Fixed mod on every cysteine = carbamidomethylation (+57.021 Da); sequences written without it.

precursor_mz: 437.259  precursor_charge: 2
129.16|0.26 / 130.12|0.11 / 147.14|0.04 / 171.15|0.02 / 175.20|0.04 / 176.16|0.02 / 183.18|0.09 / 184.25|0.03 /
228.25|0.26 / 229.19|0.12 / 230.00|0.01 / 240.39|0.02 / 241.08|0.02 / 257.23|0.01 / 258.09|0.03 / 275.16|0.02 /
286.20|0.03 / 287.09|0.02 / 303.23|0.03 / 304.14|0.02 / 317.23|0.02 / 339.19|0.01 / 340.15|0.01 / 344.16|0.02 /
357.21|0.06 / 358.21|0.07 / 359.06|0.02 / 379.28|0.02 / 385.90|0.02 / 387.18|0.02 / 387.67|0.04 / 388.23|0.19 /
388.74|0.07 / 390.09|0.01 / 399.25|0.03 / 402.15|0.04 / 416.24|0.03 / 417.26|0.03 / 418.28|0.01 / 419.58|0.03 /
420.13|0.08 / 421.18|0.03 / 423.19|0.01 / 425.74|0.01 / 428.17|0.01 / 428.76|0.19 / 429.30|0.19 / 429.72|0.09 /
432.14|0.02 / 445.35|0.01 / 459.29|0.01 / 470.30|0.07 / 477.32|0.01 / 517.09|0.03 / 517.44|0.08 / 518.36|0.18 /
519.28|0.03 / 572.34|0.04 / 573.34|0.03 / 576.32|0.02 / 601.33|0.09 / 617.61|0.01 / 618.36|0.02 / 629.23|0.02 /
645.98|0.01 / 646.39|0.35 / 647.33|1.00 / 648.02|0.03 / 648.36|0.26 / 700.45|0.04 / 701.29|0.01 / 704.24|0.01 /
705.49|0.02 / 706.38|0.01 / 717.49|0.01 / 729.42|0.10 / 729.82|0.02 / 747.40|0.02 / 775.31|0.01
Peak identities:
y_1: 175.20
y_2: 303.23
y_4: 517.44
y_5: 646.39
b_2: 129.16
b_3: 228.25
b_4: 357.21
b_5: 470.30
Possible sequences: {"GAVELTKR": "99%"}
Modifications: none
Chemical formula: C37H68N12O12
Share of listed intensity explained: 22%
Bonds covered: 6 of 7
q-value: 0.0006
Observed mass: 872.503 Da
Order not fixed by the main ion series: G1-A2

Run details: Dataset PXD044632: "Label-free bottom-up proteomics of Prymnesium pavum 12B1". Origin (species): Prymnesium parvum. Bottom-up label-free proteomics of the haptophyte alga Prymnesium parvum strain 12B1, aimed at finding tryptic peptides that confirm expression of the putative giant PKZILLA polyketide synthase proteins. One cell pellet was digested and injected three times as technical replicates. The proteins had been digested by trypsin. Note that the data were acquired on Orbitrap Fusion with CID fragmentation. Fragments were measured at unit resolution, so match them within 0.5 m/z.